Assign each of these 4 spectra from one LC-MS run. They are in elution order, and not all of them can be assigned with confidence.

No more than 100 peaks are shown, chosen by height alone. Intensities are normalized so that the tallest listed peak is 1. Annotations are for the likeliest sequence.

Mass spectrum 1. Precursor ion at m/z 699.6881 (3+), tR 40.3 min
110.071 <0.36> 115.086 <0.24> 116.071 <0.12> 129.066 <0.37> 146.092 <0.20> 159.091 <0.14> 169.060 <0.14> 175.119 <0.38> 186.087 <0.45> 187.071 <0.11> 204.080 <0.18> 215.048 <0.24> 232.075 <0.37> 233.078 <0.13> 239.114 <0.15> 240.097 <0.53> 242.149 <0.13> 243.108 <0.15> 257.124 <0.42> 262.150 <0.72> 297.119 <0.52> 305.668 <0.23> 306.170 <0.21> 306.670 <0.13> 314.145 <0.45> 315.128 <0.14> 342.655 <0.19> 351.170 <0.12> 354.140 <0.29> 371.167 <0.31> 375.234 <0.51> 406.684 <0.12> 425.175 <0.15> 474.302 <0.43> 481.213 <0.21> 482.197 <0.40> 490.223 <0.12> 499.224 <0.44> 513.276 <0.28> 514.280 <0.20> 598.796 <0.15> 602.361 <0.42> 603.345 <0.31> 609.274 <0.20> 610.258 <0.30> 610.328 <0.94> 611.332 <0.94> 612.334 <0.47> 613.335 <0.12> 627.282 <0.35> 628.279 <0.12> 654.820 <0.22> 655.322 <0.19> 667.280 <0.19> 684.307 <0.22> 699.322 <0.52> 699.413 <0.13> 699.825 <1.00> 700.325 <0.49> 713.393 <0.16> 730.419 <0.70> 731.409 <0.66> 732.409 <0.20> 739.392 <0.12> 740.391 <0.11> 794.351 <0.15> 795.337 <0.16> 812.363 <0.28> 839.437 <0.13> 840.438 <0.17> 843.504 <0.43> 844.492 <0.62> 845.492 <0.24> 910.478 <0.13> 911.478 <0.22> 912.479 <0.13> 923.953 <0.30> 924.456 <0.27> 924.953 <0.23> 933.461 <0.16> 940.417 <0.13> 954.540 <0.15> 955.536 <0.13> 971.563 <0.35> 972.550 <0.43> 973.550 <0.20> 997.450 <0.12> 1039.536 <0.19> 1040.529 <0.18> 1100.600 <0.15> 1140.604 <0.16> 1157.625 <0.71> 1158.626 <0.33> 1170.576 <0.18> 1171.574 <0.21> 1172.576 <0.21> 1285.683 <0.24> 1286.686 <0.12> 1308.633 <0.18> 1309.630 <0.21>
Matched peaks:
| m/z | ion |
|---|---|
| 175.12 | y1 |
| 262.15 | y2 |
| 375.23 | y3 |
| 474.30 | y4 |
| 602.36 | y5 |
| 730.42 | y6 |
| 843.50 | y7 |
| 971.56 | y8 |
| 1100.60 | y9 |
| 1157.63 | y10 |
| 1285.68 | y11 |
| 257.12 | b2 |
| 314.15 | b3 |
| 371.17 | b4 |
| 499.22 | b5 |
| 627.28 | b6 |
| 684.31 | b7 |
| 812.36 | b8 |
| 940.42 | b9 |
| 997.45 | b10 |
| 713.39 | y6-NH3 |
| 954.54 | y8-NH3 |
| 1140.60 | y10-NH3 |
| 239.11 | b2-H2O |
| 240.10 | b2-NH3 |
| 297.12 | b3-NH3 |
| 354.14 | b4-NH3 |
| 481.21 | b5-H2O |
| 482.20 | b5-NH3 |
| 609.27 | b6-H2O |
| 610.26 | b6-NH3 |
| 667.28 | b7-NH3 |
| 794.35 | b8-H2O |
| 795.34 | b8-NH3 |
| 186.09 | int(QG) |
| 187.07 | int(GQ[Deamidated]) |
| 242.15 | int(QL) |
| 243.11 | int(QGG) |
| 315.13 | int(QGQ[Deamidated]) |
| 955.54 | y8-NH3 isotope |
| 1158.63 | y10 isotope |
| 1286.69 | y11 isotope |
Interpretation: QQGGQQGQQGQ[Deamidated]QLQQVISR
Match probability: 40%
Lower-ranked matches: QQGGQQGQQGQQ[Deamidated]LQQVISR - 35%; QQGGQQGQQGQQLQ[Deamidated]QVISR - 15%; QQGGQQGQQGQQLQQ[Deamidated]VISR - 10%
Source protein: (rape) hypothetical protein (DARMORV10_A01P18330.1, A0A816XTY0)
Position in protein: 133-151
Species: Brassica napus

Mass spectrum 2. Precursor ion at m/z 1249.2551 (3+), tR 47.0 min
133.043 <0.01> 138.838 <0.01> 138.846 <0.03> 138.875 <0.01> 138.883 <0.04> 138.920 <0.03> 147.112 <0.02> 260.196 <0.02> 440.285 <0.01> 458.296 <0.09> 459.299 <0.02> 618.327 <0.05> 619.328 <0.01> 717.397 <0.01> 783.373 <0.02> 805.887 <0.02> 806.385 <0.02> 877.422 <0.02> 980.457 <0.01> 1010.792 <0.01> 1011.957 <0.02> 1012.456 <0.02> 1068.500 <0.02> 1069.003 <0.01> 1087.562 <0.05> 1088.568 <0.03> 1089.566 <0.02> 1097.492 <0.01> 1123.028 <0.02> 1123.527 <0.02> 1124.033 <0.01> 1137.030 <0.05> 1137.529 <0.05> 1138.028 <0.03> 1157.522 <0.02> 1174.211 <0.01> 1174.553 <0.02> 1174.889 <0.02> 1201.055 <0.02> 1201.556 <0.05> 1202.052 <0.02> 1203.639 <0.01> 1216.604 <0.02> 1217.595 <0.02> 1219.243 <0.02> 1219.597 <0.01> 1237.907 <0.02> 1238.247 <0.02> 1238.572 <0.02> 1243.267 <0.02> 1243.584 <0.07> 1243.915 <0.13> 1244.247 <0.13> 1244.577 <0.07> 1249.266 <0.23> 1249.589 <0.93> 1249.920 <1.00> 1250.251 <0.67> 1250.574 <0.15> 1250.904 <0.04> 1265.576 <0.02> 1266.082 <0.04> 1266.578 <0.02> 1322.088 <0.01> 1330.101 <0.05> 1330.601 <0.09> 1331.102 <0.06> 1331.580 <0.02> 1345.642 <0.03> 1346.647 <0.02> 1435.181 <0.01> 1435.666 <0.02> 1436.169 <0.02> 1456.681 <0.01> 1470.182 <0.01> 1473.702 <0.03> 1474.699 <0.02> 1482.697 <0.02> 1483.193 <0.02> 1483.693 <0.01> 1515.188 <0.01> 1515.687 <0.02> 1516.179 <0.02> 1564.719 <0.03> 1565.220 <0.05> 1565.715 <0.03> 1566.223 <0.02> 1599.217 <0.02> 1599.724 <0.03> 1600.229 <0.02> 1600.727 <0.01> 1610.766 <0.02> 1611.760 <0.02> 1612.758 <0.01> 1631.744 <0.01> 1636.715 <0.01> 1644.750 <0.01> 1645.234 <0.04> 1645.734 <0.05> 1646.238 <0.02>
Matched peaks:
| m/z | ion |
|---|---|
| 147.11 | y1 |
| 260.20 | y2 |
| 458.30 | y4 |
| 618.33 | y5 |
| 717.40 | y6 |
| 877.42 | y7 |
| 1087.56 | y9 |
| 1216.60 | y10 |
| 1345.64 | y11 |
| 1473.70 | y12 |
| 1610.77 | y13 |
| 805.89 | y13(2+) |
| 783.37 | b7 |
| 1203.64 | b11 |
| 1011.96 | b17(2+) |
| 1068.50 | b18(2+) |
| 1137.03 | b19(2+) |
| 1201.06 | b20(2+) |
| 1265.58 | b21(2+) |
| 1330.10 | b22(2+) |
| 1435.18 | b24(2+) |
| 1515.19 | b25(2+) |
| 1564.72 | b26(2+) |
| 1644.75 | b27(2+) |
| 440.29 | y4-H2O |
| 1456.68 | y12-NH3 |
| 1243.58 | p-NH3(3+) |
| 133.04 | immonium C(cam) |
| 459.30 | y4 isotope |
| 619.33 | y5 isotope |
| 806.39 | y13(2+) isotope |
| 1012.46 | b17(2+) isotope |
| 1069.00 | b18(2+) isotope |
| 1088.57 | y9 isotope |
| 1089.57 | y9 2nd isotope |
| 1137.53 | b19(2+) isotope |
| 1138.03 | b19(2+) 2nd isotope |
| 1201.56 | b20(2+) isotope |
| 1202.05 | b20(2+) 2nd isotope |
| 1243.92 | p-NH3(3+) isotope |
| 1244.25 | p-NH3(3+) 2nd isotope |
| 1244.58 | p-NH3(3+) 3rd isotope |
| 1266.08 | b21(2+) isotope |
| 1266.58 | b21(2+) 2nd isotope |
| 1330.60 | b22(2+) isotope |
| 1331.10 | b22(2+) 2nd isotope |
| 1346.65 | y11 isotope |
| 1474.70 | y12 isotope |
| 1515.69 | b25(2+) isotope |
| 1516.18 | b25(2+) 2nd isotope |
| 1565.22 | b26(2+) isotope |
| 1565.72 | b26(2+) 2nd isotope |
| 1566.22 | b26(2+) 3rd isotope |
| 1611.76 | y13 isotope |
| 1612.76 | y13 2nd isotope |
Interpretation: SQ[Deamidated]GPQQRPPLLQQC[Carbamidomethyl]C[Carbamidomethyl]NELHQEEPLC[Carbamidomethyl]VC[Carbamidomethyl]PTLK
Match probability: 45%
Lower-ranked matches: SQGPQ[Deamidated]QRPPLLQQC[Carbamidomethyl]C[Carbamidomethyl]NELHQEEPLC[Carbamidomethyl]VC[Carbamidomethyl]PTLK - 15%; SQGPQQ[Deamidated]RPPLLQQC[Carbamidomethyl]C[Carbamidomethyl]NELHQEEPLC[Carbamidomethyl]VC[Carbamidomethyl]PTLK - 15%; another sequence or form - 25%

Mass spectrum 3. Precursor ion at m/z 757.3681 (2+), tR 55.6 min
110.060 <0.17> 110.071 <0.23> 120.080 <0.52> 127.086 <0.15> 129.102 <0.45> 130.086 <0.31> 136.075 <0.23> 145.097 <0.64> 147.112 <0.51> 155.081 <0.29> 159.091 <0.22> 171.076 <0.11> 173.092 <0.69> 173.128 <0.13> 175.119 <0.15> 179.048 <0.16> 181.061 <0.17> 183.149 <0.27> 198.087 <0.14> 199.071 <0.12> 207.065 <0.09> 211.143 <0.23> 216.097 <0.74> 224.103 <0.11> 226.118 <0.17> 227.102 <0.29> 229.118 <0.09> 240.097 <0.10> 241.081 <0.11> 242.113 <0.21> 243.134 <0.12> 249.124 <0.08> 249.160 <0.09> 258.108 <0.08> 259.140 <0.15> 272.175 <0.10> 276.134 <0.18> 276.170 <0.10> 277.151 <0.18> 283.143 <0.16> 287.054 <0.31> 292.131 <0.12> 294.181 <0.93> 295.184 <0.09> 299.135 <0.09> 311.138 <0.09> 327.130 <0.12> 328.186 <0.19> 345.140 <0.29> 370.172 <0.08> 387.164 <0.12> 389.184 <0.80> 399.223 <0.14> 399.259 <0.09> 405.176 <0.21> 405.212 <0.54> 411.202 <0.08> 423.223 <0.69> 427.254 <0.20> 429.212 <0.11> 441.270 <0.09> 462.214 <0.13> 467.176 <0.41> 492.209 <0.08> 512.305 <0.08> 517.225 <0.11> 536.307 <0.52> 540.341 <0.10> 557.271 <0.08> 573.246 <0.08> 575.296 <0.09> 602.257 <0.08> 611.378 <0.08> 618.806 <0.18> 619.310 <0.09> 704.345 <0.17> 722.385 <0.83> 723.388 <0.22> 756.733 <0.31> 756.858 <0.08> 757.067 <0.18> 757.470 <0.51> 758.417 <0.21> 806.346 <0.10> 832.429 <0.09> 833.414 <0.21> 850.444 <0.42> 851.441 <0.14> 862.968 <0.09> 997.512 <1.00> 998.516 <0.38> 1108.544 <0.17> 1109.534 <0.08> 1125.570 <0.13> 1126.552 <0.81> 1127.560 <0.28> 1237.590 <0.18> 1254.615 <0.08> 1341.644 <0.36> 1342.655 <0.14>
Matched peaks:
| m/z | ion |
|---|---|
| 147.11 | y1 |
| 294.18 | y2 |
| 423.22 | y3 |
| 536.31 | y4 |
| 722.39 | y5 |
| 850.44 | y6 |
| 997.51 | y7 |
| 1126.55 | y8 |
| 1254.62 | y9 |
| 1341.64 | y10 |
| 173.09 | b2 |
| 517.23 | b5 |
| 129.10 | y1-H2O |
| 130.09 | y1-NH3 |
| 276.17 | y2-H2O |
| 277.15 | y2-NH3 |
| 405.21 | y3-H2O |
| 832.43 | y6-H2O |
| 833.41 | y6-NH3 |
| 1108.54 | y8-H2O |
| 1109.53 | y8-NH3 |
| 1237.59 | y9-NH3 |
| 618.81 | y9-H2O(2+) |
| 155.08 | b2-H2O |
| 242.11 | b3-H2O |
| 370.17 | b4-H2O |
| 145.10 | a2 |
| 198.09 | int(SQ-H2O) |
| 216.10 | int(SQ) |
| 243.13 | int(IE) |
| 258.11 | int(QQ[Deamidated]) |
| 276.13 | int(FQ) |
| 327.13 | int(SQQ[Deamidated]-H2O) |
| 345.14 | int(SQQ[Deamidated]) |
| 405.18 | int(QQ[Deamidated]F) |
| 411.20 | int(WIE-H2O) |
| 429.21 | int(WIE) |
| 462.21 | int(FQW) |
| 492.21 | int(SQQ[Deamidated]F) |
| 557.27 | int(QWIE) |
| 575.30 | int(FQWI) |
| 120.08 | immonium F |
| 159.09 | immonium W |
| 295.18 | y2 isotope |
| 619.31 | y9-H2O(2+) isotope |
| 723.39 | y5 isotope |
| 851.44 | y6 isotope |
| 998.52 | y7 isotope |
| 1127.56 | y8 isotope |
| 1342.66 | y10 isotope |
Interpretation: ATSQQ[Deamidated]FQWIEFK
Match probability: 95%
Lower-ranked matches: -
Explained intensity: 64%

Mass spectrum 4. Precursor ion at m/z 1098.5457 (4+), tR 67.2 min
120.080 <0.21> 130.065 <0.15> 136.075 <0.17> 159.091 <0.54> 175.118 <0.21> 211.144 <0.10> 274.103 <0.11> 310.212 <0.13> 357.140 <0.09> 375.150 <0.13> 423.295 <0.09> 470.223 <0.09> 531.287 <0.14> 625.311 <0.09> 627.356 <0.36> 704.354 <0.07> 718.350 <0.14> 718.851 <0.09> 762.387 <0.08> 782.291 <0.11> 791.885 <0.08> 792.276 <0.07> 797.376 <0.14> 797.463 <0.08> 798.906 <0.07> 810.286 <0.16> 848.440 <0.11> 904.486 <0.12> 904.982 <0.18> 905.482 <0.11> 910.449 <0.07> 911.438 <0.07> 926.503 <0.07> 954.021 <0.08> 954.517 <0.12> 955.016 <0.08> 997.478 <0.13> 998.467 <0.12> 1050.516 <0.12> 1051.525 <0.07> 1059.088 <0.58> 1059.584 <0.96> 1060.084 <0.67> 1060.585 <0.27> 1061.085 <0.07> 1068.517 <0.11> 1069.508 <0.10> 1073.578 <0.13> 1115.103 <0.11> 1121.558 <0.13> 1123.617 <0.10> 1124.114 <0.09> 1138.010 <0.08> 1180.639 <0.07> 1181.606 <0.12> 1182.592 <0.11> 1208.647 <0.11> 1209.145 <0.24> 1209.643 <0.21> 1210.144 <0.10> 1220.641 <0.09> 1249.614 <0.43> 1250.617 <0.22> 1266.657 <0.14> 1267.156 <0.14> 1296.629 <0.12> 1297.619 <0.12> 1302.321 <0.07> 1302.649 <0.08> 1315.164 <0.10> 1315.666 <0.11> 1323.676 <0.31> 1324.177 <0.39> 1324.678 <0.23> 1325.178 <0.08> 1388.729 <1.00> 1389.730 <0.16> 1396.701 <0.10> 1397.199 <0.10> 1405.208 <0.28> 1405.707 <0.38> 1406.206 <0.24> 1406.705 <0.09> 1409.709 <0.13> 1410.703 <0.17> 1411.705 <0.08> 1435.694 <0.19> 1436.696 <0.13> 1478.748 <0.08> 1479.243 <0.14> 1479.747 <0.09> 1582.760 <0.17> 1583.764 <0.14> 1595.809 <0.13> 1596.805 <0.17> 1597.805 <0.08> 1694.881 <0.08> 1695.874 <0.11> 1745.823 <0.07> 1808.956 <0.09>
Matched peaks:
| m/z | ion |
|---|---|
| 175.12 | y1 |
| 531.29 | y4 |
| 911.44 | y7 |
| 998.47 | y8 |
| 1182.59 | y10 |
| 1297.62 | y11 |
| 1410.70 | y12 |
| 1596.81 | y14 |
| 798.91 | y14(2+) |
| 1695.87 | y15 |
| 848.44 | y15(2+) |
| 1808.96 | y16 |
| 904.98 | y16(2+) |
| 954.52 | y17(2+) |
| 1059.58 | y19(2+) |
| 1123.62 | y20(2+) |
| 1180.64 | y21(2+) |
| 1209.15 | y22(2+) |
| 1266.66 | y23(2+) |
| 1323.68 | y24(2+) |
| 1405.21 | y25(2+) |
| 1478.75 | y26(2+) |
| 274.10 | b3 |
| 375.15 | b4 |
| 797.38 | b8 |
| 1050.52 | b11 |
| 1121.56 | b12 |
| 1249.61 | b13 |
| 625.31 | b13(2+) |
| 1435.69 | b14 |
| 718.35 | b14(2+) |
| 1582.76 | b15 |
| 791.89 | b15(2+) |
| 1745.82 | b16 |
| 1115.10 | y20-NH3(2+) |
| 1315.16 | y24-NH3(2+) |
| 1396.70 | y25-NH3(2+) |
| 357.14 | b4-H2O |
| 470.22 | b5-H2O |
| 211.14 | int(PL) |
| 310.21 | int(PLV) |
| 423.30 | int(PLVI) |
| 120.08 | immonium F |
| 136.08 | immonium Y |
| 159.09 | immonium W |
| 718.85 | b14(2+) isotope |
| 905.48 | y16(2+) isotope |
| 955.02 | y17(2+) isotope |
| 1051.53 | b11 isotope |
| 1060.08 | y19(2+) isotope |
| 1060.59 | y19(2+) 2nd isotope |
| 1061.09 | y19(2+) 3rd isotope |
| 1124.11 | y20(2+) isotope |
| 1209.64 | y22(2+) isotope |
| 1210.14 | y22(2+) 2nd isotope |
| 1250.62 | b13 isotope |
| 1267.16 | y23(2+) isotope |
| 1315.67 | y24-NH3(2+) isotope |
| 1324.18 | y24(2+) isotope |
| 1324.68 | y24(2+) 2nd isotope |
| 1325.18 | y24(2+) 3rd isotope |
| 1397.20 | y25-NH3(2+) isotope |
| 1405.71 | y25(2+) isotope |
| 1406.21 | y25(2+) 2nd isotope |
| 1406.71 | y25(2+) 3rd isotope |
| 1411.71 | y12 isotope |
| 1436.70 | b14 isotope |
| 1479.24 | y26(2+) isotope |
| 1479.75 | y26(2+) 2nd isotope |
| 1583.76 | b15 isotope |
| 1597.81 | y14 isotope |
Interpretation: TGDTIATHPGVAQWFYNDGNQPLVIVSVLDLASHQN[Deamidated]QLDR
Match probability: 55%
Lower-ranked matches: TGDTIATHPGVAQWFYNDGN[Deamidated]QPLVIVSVLDLASHQNQLDR - 10%; another sequence or form - 35%

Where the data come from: The study tests bulk oilseed protein isolates from rapeseed, cottonseed and soybean as cheap replacements for recombinant albumin in serum-free media for bovine muscle stem cells. The isolates were characterized by shotgun proteomics to relate their protein composition to their function in culture. Sample conditions: organism: Brassica napus; material: rapeseed protein isolate; extract: alkaline extraction, acid precipitation, soluble at pH 7.2, ultrafiltration 3 kDa. The digesting enzyme was trypsin. Instrument and fragmentation method: Orbitrap Exploris 480, HCD.